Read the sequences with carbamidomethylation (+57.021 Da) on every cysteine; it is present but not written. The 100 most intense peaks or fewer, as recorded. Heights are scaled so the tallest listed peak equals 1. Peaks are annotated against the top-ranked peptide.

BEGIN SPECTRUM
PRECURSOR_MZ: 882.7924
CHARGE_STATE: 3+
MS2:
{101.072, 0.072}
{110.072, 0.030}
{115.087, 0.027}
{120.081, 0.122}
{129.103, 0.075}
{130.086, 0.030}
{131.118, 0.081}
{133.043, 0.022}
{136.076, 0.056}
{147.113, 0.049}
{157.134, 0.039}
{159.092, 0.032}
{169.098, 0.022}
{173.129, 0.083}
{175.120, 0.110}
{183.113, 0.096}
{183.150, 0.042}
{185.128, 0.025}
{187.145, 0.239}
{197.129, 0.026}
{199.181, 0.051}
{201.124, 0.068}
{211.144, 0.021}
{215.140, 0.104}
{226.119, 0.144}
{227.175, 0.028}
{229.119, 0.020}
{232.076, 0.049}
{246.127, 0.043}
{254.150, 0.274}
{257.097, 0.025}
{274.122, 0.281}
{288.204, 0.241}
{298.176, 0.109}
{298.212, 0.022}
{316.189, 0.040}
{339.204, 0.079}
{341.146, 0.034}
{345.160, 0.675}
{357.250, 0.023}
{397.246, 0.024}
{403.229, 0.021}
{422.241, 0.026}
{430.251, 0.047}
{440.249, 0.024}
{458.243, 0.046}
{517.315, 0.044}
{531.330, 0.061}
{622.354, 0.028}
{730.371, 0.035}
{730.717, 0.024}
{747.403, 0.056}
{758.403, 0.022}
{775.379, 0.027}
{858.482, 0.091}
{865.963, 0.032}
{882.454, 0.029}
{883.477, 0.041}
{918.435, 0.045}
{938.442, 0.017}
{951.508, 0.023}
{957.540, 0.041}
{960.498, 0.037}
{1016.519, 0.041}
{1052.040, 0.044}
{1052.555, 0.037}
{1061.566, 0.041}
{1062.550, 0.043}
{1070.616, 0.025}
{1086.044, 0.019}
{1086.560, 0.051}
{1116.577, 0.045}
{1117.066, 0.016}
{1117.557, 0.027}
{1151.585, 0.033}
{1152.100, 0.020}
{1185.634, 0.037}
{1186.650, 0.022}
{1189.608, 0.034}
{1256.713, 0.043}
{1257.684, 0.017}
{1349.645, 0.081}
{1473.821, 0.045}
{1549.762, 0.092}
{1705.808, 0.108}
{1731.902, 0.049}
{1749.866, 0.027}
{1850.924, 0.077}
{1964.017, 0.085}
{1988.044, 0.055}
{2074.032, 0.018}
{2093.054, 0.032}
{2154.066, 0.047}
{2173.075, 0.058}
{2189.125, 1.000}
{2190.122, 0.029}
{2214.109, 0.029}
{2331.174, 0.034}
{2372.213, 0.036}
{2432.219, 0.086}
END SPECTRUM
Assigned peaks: 175.120 [y1], 288.204 [y2], 403.229 [y3], 531.330 [y4], 747.403 [y6], 960.498 [y8], 1061.566 [y9], 1189.608 [y10], 1349.645 [y11], 1549.762 [y13], 775.379 [y13^2], 1749.866 [y15], 1850.924 [y16], 1964.017 [y17], 2189.125 [y19], 1151.585 [y20^2], 274.122 [b2], 345.160 [b3], 458.243 [b4], 730.371 [y6-17], 1731.902 [y15-18], 2074.032 [y18-18], 1086.044 [y19-18^2], 1086.560 [y19-17^2], 246.127 [a2], 430.251 [a4], 157.134 [int. AL-28], 173.129 [int. SL-28], 183.113 [int. SL-18], 183.150 [int. LP-28], 185.128 [int. AL], 187.145 [int. LT-28], 197.129 [int. LT-18], 201.124 [int. SL], 211.144 [int. LP], 215.140 [int. LT], 226.119 [int. PQ], 229.119 [int. DL], 232.076 [int. CA], 339.204 [int. LPQ], 440.249 [int. PQLT], 101.072 [imm. Q], 133.043 [imm. C(cam)], 2190.122 [y19 M+1]
Peptide: ICALPQLTSLSLCQTNVTDKDLR
Probability: 0.99
Chemical formula: C111H192N32O38S2 | Theoretical neutral mass: 2645.3517 Da | Mass error: +1.4 ppm | Intensity explained: 64% | Cleavages seen: 16 of 22 | Stretches of unproven order: I1-C2, P5-Q6, S9-L10, S11-L12, N16-V17, T18-D19

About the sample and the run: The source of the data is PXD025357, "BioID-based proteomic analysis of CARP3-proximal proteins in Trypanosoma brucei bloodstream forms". Material from Trypanosoma brucei was analysed. Experimental condition: material: cells; time: bloodstream form. Cleavage enzyme: trypsin. The instrument in this experiment was Q Exactive. Charge deconvolution was applied to those fragments whose charge was readable.